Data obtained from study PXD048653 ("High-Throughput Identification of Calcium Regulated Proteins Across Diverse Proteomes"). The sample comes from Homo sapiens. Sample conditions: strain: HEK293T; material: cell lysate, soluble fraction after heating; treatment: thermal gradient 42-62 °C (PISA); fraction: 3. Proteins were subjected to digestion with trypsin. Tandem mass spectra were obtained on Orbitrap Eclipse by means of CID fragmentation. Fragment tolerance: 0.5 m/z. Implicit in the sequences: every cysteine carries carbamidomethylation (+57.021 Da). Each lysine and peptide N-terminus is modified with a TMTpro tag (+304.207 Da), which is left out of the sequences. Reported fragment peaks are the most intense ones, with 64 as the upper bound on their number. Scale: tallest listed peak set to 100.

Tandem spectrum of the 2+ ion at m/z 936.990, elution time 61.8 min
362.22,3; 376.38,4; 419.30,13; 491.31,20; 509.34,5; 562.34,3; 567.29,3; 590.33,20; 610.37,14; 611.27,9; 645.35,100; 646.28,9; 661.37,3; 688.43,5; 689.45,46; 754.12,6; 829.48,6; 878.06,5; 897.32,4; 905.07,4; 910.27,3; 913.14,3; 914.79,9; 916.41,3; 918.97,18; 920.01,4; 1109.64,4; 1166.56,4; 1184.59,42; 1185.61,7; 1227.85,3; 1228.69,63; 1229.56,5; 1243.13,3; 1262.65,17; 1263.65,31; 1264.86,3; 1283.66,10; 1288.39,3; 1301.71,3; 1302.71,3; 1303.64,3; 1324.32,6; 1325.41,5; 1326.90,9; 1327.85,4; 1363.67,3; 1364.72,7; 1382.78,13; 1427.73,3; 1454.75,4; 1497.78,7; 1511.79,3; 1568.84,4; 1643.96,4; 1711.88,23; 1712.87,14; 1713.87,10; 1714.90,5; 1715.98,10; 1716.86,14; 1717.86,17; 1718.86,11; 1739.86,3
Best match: ADVVPQQADPEFPR, 0.99
Modified residues: only the fixed ones
Molecular formula: C77[13C]7H130N20[15N]2O26
Intensity explained: 54%
Bond coverage: 6 of 13
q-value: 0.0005
Organism: Homo sapiens
Fragment assignments:
| m/z | ion |
|---|---|
| 376.38 | b1 |
| 419.30 | y3 |
| 491.31 | b2 |
| 562.34 | a3 |
| 590.33 | b3 |
| 645.35 | y5 |
| 646.28 | y5 13C |
| 661.37 | a4 |
| 689.45 | b4 |
| 1166.56 | y10-H2O |
| 1184.59 | y10 |
| 1185.61 | y10 13C |
| 1228.69 | b9 |
| 1229.56 | b9 13C |
| 1283.66 | y11 |
| 1364.72 | y12-H2O |
| 1382.78 | y12 |
| 1454.75 | b11 |
| 1497.78 | y13 |